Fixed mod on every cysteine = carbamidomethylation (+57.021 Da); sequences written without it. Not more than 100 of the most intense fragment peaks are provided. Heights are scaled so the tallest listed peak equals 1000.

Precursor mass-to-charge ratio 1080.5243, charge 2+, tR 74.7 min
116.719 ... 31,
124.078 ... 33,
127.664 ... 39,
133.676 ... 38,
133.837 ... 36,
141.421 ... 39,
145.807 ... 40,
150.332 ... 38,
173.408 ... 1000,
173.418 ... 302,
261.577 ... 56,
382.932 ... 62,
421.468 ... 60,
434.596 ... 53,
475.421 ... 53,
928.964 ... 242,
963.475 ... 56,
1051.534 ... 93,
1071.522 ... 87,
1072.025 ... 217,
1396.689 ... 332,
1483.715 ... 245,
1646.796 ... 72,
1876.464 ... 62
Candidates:
- ESSPLYSPTFSDSTSAVKEK [90%]
Modifications: none; Calculated mass: 2159.0270 Da; Mass error: +3.3 ppm; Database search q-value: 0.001; Protein: Microtubule-associated protein 1B (MAP1B, P46821); Protein positions: 1791-1810; Taxon: Homo sapiens
Ions assigned:
y17++ 928.964
y18-H2O++ 963.475
y10 1051.534
parent-H2O++ 1071.522
parent-NH3++ 1072.025
y13 1396.689
y14 1483.715
y15 1646.796

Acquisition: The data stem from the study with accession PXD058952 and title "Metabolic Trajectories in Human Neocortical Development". Derived from Homo sapiens. The proteins were cleaved with trypsin. The instrument was Orbitrap Fusion, and the fragmentation method was HCD.